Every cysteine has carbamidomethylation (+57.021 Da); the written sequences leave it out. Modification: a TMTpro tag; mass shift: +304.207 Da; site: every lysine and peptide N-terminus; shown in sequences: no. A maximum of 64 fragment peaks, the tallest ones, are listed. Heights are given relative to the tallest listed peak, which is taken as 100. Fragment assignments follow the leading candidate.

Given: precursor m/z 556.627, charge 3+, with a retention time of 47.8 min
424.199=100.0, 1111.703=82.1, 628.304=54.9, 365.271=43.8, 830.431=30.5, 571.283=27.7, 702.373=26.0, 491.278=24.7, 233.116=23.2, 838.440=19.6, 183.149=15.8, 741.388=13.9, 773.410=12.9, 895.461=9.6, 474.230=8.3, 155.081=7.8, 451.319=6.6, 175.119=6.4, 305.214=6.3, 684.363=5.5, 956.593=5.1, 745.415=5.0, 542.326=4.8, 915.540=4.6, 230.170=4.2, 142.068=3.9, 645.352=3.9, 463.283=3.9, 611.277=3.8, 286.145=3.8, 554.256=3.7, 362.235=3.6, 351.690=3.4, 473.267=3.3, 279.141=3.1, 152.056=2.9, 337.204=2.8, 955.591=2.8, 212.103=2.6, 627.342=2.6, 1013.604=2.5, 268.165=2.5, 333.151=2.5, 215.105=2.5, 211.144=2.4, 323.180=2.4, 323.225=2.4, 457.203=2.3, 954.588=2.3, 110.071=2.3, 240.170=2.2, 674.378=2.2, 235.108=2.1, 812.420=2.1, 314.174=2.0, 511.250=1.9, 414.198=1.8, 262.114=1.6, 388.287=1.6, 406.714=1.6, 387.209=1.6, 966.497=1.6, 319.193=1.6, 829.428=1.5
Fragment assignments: 175.119 -> y1; 474.230 -> y4; 571.283 -> y5; 286.145 -> y5^2; 628.304 -> y6; 741.388 -> y7; 838.440 -> y8; 895.461 -> y9; 966.497 -> y10; 362.235 -> b1; 491.278 -> b2; 645.352 -> b4; 702.373 -> b5; 773.410 -> b6; 830.431 -> b7; 457.203 -> y4-NH3; 554.256 -> y5-NH3; 611.277 -> y6-NH3; 473.267 -> b2-H2O; 627.342 -> b4-H2O; 684.363 -> b5-H2O; 812.420 -> b7-H2O; 463.283 -> a2; 674.378 -> a5; 745.415 -> a6; 155.081 -> int(PG); 183.149 -> int(PI-CO); 211.144 -> int(PI); 212.103 -> int(PGG); 268.165 -> int(GPI); 305.214 -> tag ion
Top candidate: GEPGGAGPIGPP[Oxidation]GER
Est. probability: 0.70
Close rivals: something unlisted (0.30)
Precursor neutral mass: 1666.859 Da

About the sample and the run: Species of origin: Mus musculus. Sample conditions: material: chondrocytes; extract: phosphopeptide enriched (Fe-NTA); fraction: 02. Enzymatic digestion was performed using trypsin. The mass spectrometer was Orbitrap Fusion Lumos.